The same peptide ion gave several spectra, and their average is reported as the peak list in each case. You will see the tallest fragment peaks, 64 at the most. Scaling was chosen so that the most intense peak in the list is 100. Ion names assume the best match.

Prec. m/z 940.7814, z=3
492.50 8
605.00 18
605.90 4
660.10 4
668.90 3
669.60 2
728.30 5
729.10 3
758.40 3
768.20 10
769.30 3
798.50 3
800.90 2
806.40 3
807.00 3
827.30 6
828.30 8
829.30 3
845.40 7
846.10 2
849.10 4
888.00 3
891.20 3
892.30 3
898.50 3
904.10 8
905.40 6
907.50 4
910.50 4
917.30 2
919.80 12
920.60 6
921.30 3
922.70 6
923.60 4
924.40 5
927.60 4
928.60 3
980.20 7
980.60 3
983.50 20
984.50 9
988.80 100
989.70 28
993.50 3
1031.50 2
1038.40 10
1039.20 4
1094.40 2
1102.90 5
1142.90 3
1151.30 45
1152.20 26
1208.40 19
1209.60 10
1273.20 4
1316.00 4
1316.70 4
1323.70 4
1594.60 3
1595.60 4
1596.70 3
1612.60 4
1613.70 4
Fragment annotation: 988.80 y(16)(2+) | 1151.30 y(19)(2+) | 983.50 y(8) | 1208.40 y(20)(2+) or y(10) | 605.00 y(10)(2+) | 919.80 b(15)(2+) | 768.20 y(19)(3+) | 1038.40 y(17)(2+) | 984.50 y(8) iso1 | 492.50 y(8)(2+) | 828.30 b(7)-17 | 845.40 b(7) | 827.30 b(7)-18 | 728.30 b(6)-18 | 924.40 b(8)-18 | 1612.60 b(13) | 1323.70 b(22)(2+) | 1613.70 b(13) iso1 | 758.40 y(6) | 668.90 y(11)(2+) | 829.30 b(7)-17 iso1 | 807.00 b(13)(2+)
Top candidate: EFENPEVPREEQQPQPQQQQAQR
Estimated confidence: 90%
Mods: none
Theoretical neutral mass: 2819.3223 Da
Cleavages seen: 8 of 22
Residues the ladder does not order: E1-N4, P5-E6, P8-Q12, P14-Q15, P16-Q17, Q18-Q22

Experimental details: Species of origin: Rattus norvegicus. Fragmentation mode: CID. Expect fragment mass errors of up to 0.5 m/z.